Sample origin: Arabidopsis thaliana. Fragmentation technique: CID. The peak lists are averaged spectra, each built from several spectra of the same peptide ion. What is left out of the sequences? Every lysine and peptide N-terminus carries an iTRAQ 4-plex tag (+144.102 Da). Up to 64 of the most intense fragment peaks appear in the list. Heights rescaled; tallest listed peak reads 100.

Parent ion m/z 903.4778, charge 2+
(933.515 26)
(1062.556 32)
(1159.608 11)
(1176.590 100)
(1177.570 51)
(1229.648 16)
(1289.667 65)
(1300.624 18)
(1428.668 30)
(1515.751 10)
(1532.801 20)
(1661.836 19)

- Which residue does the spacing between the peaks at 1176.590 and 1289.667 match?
  The distance between the peaks is 113.077, which fits the residue mass of leucine or isoleucine (L/I), 113.084.

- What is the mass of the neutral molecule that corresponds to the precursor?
  The calculation (m/z − 1.00728) × 2 returns 1804.941 Da.

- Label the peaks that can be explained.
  [(933.515, "y7"), (1062.556, "y8"), (1176.590, "y9"), (1289.667, "y10"), (1532.801, "y13"), (1428.668, "b12"), (1515.751, "b13"), (1159.608, "y9-NH3")]

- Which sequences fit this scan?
  ESGVINEQNLAESK
P(correct): 0.99
Competing matches: none found